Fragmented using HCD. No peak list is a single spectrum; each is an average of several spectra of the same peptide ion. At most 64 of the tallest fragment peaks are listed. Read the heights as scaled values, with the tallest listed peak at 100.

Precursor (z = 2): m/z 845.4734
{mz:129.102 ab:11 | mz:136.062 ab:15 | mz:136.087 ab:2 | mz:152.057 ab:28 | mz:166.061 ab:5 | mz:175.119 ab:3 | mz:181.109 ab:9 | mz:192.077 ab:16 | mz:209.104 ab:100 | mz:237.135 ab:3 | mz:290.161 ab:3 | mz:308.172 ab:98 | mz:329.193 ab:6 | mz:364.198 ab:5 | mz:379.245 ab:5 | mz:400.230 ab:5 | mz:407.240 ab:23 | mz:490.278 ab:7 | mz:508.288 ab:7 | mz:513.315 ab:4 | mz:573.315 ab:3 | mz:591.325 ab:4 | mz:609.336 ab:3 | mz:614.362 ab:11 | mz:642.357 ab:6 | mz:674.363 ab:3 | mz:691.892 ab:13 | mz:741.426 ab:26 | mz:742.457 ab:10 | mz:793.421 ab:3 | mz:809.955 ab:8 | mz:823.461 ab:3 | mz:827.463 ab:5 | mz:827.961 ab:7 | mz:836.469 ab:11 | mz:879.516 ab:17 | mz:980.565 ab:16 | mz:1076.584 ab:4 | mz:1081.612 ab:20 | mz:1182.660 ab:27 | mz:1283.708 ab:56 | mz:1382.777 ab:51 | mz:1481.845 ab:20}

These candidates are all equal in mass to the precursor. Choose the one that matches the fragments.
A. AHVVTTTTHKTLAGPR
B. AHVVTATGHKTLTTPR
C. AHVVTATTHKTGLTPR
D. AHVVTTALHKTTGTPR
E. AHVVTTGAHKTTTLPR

Result: A, AHVVTTTTHKTLAGPR. The b and y ions that match come to 23 for A, 13 for B, 13 for C, 15 for D and 15 for E.

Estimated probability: 0.99
Identified fragments:
y1: 175.12
a2: 181.11
b2: 209.10
internal-HV: 237.14
b3-H2O: 290.16
b3: 308.17
y3: 329.19
a4: 379.25
y4: 400.23
b4: 407.24
b5-H2O: 490.28
b5: 508.29
y5: 513.32
b6-H2O: 591.33
b6: 609.34
y6: 614.36
y12++: 642.36
y13++: 691.89
y14++: 741.43
y7: 742.46
b8-H2O: 793.42
y15++: 809.96
parent-H2O++: 836.47
y8: 879.52
y9: 980.57
b10: 1076.58
y10: 1081.61
y11: 1182.66
y12: 1283.71
y13: 1382.78
y14: 1481.85